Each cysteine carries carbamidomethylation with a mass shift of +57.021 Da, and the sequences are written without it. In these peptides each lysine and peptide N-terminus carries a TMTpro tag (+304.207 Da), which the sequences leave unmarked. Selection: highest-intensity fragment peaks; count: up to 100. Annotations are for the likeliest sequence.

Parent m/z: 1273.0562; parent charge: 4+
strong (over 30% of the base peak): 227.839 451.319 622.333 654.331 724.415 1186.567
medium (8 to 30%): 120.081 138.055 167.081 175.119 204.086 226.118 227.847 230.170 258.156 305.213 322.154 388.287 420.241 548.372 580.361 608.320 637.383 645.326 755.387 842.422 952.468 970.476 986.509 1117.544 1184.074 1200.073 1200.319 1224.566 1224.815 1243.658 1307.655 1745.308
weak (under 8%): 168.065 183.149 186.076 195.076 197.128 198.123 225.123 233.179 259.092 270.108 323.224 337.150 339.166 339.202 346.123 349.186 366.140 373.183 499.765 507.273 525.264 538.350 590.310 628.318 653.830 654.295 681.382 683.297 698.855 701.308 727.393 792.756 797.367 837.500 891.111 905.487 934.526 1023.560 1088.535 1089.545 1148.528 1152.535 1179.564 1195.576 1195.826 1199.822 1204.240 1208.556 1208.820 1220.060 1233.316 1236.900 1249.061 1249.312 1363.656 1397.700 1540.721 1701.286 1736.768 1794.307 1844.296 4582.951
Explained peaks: none
Best hit: no reliable match

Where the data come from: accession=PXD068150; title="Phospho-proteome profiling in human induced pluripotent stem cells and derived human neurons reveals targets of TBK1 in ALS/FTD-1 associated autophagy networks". Sample origin: Homo sapiens. Proteins were subjected to digestion with trypsin. Method used for fragmentation: HCD.